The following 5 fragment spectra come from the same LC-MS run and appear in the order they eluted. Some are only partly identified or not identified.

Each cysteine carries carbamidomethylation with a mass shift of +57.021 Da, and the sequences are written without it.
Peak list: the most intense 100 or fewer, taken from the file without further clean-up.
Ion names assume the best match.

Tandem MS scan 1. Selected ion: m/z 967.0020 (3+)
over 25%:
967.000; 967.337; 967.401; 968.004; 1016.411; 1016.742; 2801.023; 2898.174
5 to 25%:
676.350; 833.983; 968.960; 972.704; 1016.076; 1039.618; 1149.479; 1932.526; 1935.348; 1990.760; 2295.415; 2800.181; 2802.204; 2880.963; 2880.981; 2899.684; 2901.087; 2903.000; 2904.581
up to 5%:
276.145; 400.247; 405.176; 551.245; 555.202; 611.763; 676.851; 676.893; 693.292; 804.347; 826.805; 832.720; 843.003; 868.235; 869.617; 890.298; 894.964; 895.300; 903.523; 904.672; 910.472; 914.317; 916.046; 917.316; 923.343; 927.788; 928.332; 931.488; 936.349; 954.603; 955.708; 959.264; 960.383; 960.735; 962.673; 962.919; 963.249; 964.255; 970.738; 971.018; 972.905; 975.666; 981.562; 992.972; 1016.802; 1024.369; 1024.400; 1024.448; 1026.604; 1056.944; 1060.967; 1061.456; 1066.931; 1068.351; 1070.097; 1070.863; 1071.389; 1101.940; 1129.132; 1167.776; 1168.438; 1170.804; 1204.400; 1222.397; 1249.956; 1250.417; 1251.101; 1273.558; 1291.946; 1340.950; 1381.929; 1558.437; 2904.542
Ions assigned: 405.176: b4 | 967.000: p^3 | 967.337: p^3 isotope | 1204.400: y19^2 | 1291.946: y22-98^2 | 1340.950: y22^2 | 1558.437: b13
Best hit: AFGESS[Phospho]TES[Phospho]DEEEEEGCGHTHCVR
Confidence: 0.10
Runners-up: AFGESS[Phospho]TESDEEEEEGCGHT[Phospho]HCVR - 0.10; AFGESSTES[Phospho]DEEEEEGCGHT[Phospho]HCVR - 0.10; AFGESST[Phospho]ESDEEEEEGCGHT[Phospho]HCVR - 0.05; other - 0.65
Localization is not certain.

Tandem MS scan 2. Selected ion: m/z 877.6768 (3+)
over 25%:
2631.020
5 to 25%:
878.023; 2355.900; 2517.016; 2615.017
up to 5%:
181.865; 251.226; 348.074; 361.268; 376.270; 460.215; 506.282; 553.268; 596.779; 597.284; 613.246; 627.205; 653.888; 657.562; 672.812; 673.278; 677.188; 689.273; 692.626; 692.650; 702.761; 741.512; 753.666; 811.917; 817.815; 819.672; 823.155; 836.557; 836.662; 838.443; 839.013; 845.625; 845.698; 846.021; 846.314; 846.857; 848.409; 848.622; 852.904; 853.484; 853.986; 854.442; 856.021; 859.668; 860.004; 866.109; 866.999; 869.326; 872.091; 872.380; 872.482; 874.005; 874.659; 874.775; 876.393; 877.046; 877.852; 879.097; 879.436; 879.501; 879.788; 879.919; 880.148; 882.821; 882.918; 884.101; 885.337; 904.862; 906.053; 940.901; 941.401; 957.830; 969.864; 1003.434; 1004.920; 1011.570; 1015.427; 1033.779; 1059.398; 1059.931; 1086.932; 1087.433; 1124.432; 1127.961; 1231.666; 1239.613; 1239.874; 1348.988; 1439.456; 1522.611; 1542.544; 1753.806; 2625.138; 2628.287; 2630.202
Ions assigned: -
Best hit: no peptide assigned

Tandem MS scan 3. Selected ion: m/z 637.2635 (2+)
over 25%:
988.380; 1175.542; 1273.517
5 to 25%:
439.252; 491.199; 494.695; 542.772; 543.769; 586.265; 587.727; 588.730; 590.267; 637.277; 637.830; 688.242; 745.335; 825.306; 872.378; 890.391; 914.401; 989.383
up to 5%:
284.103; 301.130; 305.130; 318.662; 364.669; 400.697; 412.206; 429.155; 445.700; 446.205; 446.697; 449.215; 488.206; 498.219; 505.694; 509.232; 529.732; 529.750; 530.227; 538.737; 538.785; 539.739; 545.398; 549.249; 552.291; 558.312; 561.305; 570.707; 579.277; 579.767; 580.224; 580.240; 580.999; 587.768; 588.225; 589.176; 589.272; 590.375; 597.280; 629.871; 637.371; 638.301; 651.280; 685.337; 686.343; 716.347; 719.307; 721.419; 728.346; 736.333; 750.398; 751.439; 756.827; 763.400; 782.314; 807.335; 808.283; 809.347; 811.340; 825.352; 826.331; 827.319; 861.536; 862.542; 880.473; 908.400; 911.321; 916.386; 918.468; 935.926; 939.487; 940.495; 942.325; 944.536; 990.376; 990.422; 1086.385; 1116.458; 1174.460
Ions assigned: 429.155: y3 | 445.700: y7-98^2 | 446.205: y7-98^2 isotope | 449.215: b3 | 491.199: y4-98 | 494.695: y7^2 | 538.737: y8-98^2 | 586.265: b4 | 587.727: y8^2 | 588.225: y8^2 isotope | 589.176: y4 | 590.267: y5-98 | 685.337: b5 | 688.242: y5 | 808.283: y6-17 | 825.306: y6 | 890.391: y7-98 | 914.401: b7-18 | 988.380: y7 | 989.383: y7 isotope | 1174.460: y8 | 1273.517: p
Best hit: VWYHVCSS[Phospho]R
Confidence: 0.70
Runners-up: VWYHVCS[Phospho]SR - 0.30
Localization is not certain.
From protein: ATP-dependent RNA helicase DDX1 (DDX1, Q92499) | Species: Homo sapiens

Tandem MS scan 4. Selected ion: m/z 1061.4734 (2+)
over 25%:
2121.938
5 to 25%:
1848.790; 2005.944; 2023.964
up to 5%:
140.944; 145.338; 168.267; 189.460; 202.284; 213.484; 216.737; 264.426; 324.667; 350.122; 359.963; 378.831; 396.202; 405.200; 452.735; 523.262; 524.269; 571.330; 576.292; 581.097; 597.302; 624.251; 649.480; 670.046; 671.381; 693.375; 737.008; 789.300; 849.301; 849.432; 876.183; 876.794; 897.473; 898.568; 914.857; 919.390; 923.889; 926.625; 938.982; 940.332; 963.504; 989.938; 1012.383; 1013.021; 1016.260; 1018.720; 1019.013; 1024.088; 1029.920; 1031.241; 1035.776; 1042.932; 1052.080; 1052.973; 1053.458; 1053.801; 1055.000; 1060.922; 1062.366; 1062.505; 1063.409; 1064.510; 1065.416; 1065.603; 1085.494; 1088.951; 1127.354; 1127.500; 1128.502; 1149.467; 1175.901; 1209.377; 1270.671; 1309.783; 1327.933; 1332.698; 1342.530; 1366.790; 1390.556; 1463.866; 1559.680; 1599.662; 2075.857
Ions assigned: 523.262: b6 | 576.292: b7-18 | 671.381: y6 | 693.375: b8 | 849.432: b10-98 | 897.473: y8 | 1052.973: p-17^2 | 1127.500: b12-98 | 1128.502: b12-98 isotope | 1342.530: y11 | 1599.662: y14 | 2121.938: p
Best hit: ASAGHVAVSS[Phospho]PT[Phospho]PETGPLQR
Confidence: 0.75
Runners-up: ASAGHVAVS[Phospho]SPT[Phospho]PETGPLQR - 0.05; other - 0.20
Localization is not certain.
From protein: Condensin-2 complex subunit D3 (NCAPD3, P42695) | Species: Homo sapiens

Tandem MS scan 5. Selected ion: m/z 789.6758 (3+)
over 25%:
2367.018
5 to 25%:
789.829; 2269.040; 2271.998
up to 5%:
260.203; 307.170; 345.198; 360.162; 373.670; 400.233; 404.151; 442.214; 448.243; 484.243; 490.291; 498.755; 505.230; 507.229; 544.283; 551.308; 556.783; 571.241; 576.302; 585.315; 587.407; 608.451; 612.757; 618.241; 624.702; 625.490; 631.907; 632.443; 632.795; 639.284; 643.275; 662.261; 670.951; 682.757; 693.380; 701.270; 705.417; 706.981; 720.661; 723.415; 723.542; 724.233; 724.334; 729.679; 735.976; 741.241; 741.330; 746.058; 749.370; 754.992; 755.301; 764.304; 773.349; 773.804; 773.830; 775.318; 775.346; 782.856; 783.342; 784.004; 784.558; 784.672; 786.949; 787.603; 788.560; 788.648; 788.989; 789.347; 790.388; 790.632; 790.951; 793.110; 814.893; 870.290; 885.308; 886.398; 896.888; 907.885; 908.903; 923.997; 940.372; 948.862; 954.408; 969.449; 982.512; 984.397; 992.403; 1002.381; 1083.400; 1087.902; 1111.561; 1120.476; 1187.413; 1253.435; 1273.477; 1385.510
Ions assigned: 643.275: b6-98 | 705.417: y6-18 | 723.415: y6 | 741.241: b6 | 749.370: y13^2 | 773.830: b14-98^2 | 784.004: p-17^3 | 870.290: b7 | 982.512: y8 | 1111.561: y9 | 1385.510: b12 | 2367.018: p
Best hit: KNES[Phospho]SDEISDAEQMPQHTLK
Confidence: 0.35
Runners-up: KNESS[Phospho]DEISDAEQMPQHTLK - 0.25; other - 0.40
Localization is not certain.

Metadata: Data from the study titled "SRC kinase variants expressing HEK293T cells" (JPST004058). The material is from Homo sapiens. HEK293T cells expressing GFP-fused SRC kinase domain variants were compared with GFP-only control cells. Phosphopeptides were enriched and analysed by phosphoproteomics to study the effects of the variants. Recorded for this sample: strain: HEK293T; material: cell lysate; extract: TiO2 phosphopeptide enrichment; genotype: GFP only (control). Digestion was done with trypsin.